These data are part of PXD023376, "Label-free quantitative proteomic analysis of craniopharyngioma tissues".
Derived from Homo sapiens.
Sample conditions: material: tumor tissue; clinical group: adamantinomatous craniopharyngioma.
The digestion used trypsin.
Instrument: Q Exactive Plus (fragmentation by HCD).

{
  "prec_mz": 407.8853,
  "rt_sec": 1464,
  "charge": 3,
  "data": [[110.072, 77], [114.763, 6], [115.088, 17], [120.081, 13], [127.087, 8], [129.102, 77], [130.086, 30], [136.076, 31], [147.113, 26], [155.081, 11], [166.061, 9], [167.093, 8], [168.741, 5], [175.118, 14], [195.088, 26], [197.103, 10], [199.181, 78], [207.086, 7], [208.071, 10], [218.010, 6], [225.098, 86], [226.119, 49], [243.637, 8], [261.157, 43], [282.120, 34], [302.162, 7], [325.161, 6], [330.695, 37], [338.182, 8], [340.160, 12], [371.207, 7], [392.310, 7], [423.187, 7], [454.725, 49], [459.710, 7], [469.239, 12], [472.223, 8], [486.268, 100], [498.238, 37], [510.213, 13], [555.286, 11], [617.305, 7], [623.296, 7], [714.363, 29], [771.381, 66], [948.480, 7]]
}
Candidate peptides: {"LISHGPMPQNK": "99%"}
Modified residues: none | Precursor error: +0.4 ppm | Intensity explained: 79% | Backbone bonds with an ion: 8 of 10 | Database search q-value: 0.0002 | Source protein: Ameloblastin (AMBN, Q9NP70) | Residues: 223-233 | Species: Homo sapiens | Observed mass: 1220.634 Da
Explained peaks:
147.113	y1+
261.157	y2+
486.268	y4+
243.637	y4++
617.305	y5+
714.363	y6+
771.381	y7+
454.725	y8++
498.238	y9++
129.102	y1-H2O+
130.086	y1-NH3+
469.239	y4-NH3+
199.181	a2+
127.087	int. GP-CO
155.081	int. GP
167.093	int. HG-CO
195.088	int. HG
197.103	int. SH-CO
207.086	int. SH-H2O
225.098	int. SH
226.119	int. PQ
282.120	int. SHG
338.182	int. ISH
340.160	int. PQN
110.072	imm. H